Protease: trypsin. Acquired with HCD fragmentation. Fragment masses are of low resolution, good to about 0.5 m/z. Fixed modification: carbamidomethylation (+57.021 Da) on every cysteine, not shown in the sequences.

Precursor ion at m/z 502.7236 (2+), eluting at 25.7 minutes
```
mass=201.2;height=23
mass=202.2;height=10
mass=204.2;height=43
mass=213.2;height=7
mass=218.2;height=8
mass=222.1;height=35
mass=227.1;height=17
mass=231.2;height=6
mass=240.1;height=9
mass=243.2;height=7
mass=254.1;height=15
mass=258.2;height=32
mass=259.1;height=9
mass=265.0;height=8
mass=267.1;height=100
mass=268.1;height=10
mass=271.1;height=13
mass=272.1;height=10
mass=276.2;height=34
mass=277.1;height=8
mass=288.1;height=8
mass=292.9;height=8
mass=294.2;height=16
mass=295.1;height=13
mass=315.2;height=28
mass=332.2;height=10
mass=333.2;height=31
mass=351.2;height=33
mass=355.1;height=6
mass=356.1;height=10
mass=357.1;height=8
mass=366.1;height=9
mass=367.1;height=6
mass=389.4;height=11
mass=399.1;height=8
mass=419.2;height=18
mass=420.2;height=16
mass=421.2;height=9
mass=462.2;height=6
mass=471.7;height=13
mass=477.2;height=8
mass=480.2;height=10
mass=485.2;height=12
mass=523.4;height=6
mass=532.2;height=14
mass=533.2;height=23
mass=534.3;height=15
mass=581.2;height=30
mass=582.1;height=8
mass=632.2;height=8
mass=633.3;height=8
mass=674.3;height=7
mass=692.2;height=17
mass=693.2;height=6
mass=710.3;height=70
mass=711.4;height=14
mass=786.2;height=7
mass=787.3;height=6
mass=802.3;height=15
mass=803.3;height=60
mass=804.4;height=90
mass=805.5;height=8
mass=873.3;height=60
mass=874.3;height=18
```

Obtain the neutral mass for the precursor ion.
1003.433 Da, where the mass equals 2 times (m/z − 1.00728).

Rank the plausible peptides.
* MYETEGFK | 99%

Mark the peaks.
- 267.1: a2
- 276.2: y2-H2O
- 294.2: y2
- 333.2: y3-H2O
- 351.2: y3
- 462.2: y4-H2O
- 480.2: y4
- 581.2: y5
- 582.1: y5 isotope
- 710.3: y6
- 711.4: y6 isotope
- 873.3: y7
- 874.3: y7 isotope